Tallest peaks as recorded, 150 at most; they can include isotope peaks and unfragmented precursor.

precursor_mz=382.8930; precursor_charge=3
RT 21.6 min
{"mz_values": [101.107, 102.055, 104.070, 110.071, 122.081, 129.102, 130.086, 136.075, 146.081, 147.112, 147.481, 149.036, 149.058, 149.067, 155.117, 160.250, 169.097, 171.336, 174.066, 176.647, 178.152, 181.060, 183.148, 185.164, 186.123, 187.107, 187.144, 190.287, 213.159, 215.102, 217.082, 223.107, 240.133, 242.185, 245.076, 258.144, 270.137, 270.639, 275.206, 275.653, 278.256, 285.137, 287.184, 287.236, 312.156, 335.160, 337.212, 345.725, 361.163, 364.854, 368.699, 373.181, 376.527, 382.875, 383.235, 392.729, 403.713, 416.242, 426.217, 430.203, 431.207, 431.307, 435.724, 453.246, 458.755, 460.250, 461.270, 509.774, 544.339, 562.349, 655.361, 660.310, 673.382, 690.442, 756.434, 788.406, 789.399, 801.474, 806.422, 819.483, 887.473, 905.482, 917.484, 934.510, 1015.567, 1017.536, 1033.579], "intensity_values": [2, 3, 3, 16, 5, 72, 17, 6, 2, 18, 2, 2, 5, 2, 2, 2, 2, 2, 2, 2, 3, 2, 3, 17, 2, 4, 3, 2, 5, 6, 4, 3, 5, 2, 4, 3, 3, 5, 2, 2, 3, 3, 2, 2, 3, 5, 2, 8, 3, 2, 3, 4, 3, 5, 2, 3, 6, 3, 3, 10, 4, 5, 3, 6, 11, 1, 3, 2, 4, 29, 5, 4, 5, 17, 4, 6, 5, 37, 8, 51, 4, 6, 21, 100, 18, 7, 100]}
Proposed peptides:
  IVDEKMRKK, confident, 99%
Modified residues: none; Mass error: -1.6 ppm; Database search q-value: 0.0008; From protein: La-related protein 1B (LARP1B, Q659C4); Protein positions: 281-289; Species: Homo sapiens; Observed mass: 1145.657 Da; Stretches of unproven order: none
What each peak is: 1033.58 y8; 934.51 y7; 129.10 y1-H2O; 819.48 y6; 801.47 y6-H2O; 562.35 y4; 917.48 y7-NH3; 147.11 y1; 1015.57 y8-H2O; 690.44 y5; 130.09 y1-NH3; 185.16 a2; 458.76 y7-H2O++; 345.73 y5++; 215.10 internal VD; 213.16 b2; 431.31 y3; 240.13 internal EK-H2O; 245.08 internal DE; 544.34 y4-H2O; 217.08 internal DE-CO; 187.11 internal VD-CO; 416.24 internal KMR; 102.06 immonium E; 258.14 internal EK; 337.21 y5-NH3++; 275.21 y2; 101.11 immonium K

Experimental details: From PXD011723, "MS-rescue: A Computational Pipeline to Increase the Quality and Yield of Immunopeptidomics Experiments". Taxonomy: Homo sapiens. The sample: strain: Jurkat; material: cells; health: T-cell acute lymphoblastic leukemia; treatment: lysis with sodium deoxycholate; dose: 0.25% (w/v); extract: HLA class I immunoprecipitation (W6/32); fraction: pooled odd fractions. Sample preparation did not include digestion with a protease. The instrument was Orbitrap Fusion Lumos.